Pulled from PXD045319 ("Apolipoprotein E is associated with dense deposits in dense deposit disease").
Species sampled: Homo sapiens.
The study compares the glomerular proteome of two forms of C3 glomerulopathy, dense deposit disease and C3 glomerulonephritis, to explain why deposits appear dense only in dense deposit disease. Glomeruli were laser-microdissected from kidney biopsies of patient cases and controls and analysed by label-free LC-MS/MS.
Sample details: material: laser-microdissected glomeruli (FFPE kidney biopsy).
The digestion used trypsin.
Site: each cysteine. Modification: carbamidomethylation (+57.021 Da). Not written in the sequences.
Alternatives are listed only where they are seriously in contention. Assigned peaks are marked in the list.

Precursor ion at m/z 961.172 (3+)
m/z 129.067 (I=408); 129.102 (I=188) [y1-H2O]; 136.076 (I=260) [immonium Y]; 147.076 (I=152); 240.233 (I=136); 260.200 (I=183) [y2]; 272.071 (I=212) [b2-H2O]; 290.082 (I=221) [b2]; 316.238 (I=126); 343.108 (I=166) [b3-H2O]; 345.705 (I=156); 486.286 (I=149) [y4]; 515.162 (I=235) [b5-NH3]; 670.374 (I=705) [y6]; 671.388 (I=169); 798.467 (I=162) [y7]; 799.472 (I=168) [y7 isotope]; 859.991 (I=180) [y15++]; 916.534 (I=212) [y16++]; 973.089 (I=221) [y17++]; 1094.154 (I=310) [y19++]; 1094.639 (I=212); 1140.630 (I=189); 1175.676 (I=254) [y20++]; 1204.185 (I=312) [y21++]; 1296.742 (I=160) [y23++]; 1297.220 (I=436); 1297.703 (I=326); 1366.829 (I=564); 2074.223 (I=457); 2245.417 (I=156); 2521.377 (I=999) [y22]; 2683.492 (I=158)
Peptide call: ECANGYLELLDHVLLTLQ(deam)KPSPELK (low)